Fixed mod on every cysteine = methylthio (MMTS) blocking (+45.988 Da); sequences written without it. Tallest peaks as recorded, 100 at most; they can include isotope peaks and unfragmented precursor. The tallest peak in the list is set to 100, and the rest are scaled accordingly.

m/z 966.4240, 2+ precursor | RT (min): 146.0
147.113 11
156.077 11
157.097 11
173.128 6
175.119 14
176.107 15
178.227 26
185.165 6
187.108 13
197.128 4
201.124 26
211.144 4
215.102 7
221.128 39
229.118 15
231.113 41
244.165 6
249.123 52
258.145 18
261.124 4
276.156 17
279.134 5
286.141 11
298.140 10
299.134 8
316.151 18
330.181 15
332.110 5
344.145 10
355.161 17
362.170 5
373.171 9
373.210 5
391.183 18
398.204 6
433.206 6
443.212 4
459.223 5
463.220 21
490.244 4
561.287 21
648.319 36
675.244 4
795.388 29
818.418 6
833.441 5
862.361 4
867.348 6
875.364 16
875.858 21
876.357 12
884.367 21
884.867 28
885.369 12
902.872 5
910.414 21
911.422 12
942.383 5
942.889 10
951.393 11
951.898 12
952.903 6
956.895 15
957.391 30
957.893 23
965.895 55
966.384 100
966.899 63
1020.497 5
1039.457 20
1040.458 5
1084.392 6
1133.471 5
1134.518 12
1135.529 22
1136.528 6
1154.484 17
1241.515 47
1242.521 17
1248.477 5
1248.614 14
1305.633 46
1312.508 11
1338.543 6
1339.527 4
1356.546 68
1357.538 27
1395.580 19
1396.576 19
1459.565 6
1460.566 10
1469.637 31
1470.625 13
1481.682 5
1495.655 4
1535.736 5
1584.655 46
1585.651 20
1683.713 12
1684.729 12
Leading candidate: FTVDLDSDEDFSGLDEK
Match confidence: 99%
PTMs: none
Elemental formula: C83H122N18O35
Calculated mass: 1930.8320 Da
Precursor mass error: +0.7 ppm
Bonds covered: 14 of 16
Protein match: DNA topoisomerase 2-alpha (Top2a, Q01320)
Taxon: Mus musculus
Order not fixed by the main ion series: F1-T2, G13-L14
Explained peaks: y12 at 1356.55, b2 at 249.12, y11 at 1241.52, y14 at 1584.66, b2-18 at 231.11, a2 at 221.13, y6 at 648.32, y13 at 1469.64, y7 at 795.39, y12 isotope at 1357.54, internal-TV at 201.12, y8 at 910.41, b4 at 463.22, y5 at 561.29, y14 isotope at 1585.65, y9 at 1039.46, internal-TVD at 316.15, y3 at 391.18, y2-18 at 258.15, y2 at 276.16, y10 at 1154.48, y11 isotope at 1242.52, b3-18 at 330.18, internal-DL at 229.12, y15 isotope at 1684.73, y8 isotope at 911.42, y15 at 1683.71, internal-GLD at 286.14, y1 at 147.11, internal-TVD-18 at 298.14, internal-DLD at 344.15, y3-18 at 373.17, internal-TV-28 at 173.13, y12-18 at 1338.54, y9 isotope at 1040.46, internal-SDE at 332.11, y12-17 at 1339.53, internal-VDLD at 443.21
Probable co-eluting peptide: DVFASYLNSNIQSPSMR/2 at m/z 964.96, with y1 at 175.12, b2 at 215.10, b3 at 362.17, b4 at 433.21, y4 at 490.24, y7 at 818.42

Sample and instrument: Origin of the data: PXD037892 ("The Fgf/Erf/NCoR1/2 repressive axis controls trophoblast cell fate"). The sample under study is from Mus musculus. The digestion used trypsin. Fragmentation by HCD.